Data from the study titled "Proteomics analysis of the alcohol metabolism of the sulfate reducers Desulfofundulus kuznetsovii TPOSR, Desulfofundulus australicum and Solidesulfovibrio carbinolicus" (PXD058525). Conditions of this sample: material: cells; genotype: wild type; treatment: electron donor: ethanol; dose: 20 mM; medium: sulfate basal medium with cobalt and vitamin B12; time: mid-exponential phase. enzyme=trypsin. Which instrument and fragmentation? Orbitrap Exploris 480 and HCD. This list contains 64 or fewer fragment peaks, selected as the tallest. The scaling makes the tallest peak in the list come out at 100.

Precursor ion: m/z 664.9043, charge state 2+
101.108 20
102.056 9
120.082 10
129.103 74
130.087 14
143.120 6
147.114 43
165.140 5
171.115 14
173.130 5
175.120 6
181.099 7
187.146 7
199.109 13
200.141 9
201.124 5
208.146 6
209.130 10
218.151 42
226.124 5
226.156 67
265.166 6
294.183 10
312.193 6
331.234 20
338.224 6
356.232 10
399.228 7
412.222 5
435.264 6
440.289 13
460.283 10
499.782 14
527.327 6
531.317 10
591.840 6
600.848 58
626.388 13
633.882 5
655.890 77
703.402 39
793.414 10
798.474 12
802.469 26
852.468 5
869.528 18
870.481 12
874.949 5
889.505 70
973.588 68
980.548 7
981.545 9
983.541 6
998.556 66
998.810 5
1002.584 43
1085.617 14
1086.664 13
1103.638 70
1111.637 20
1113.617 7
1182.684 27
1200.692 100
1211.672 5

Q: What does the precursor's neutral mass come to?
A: 1327.794 Da, obtained as 2 × (m/z − 1.00728).

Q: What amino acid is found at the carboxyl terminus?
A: K, that is, lysine.

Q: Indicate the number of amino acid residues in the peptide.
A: 13 residues.

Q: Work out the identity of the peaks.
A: y1 147.11, y2 218.15, y3 331.23, y4 460.28, y5 531.32, y7 703.40, y8 802.47, y9 889.51, y10 1002.58, y11 1103.64, y12 1200.69, y12²⁺ 600.85, b2 226.16, b4 440.29, b5 527.33, b6 626.39, b8 798.47, b9²⁺ 435.26, b10 998.56, b10²⁺ 499.78, b11 1111.64, b12 1182.68, b12²⁺ 591.84, y1-H2O 129.10, y1-NH3 130.09, y2-H2O 200.14, y2-NH3 201.12, y11-H2O 1085.62, b2-H2O 208.15, b2-NH3 209.13, b10-H2O 980.55, a1 101.11, parent-H2O²⁺ 655.89, int. PT-CO 171.12, int. PT-H2O 181.10, int. PT 199.11, int. PTL-H2O 294.18, int. PTL 312.19, int. PTLS 399.23, imm(E) 102.06

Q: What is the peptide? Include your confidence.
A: KPTLSVTAAELAK - highly likely, 90%

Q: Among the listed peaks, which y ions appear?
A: y1, y2, y3, y4, y5, y7, y8, y9, y10, y11 and y12.

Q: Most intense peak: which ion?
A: At m/z 1200.692: y12, corresponding to the last 12 residues (PTLSVTAAELAK), charge 1+.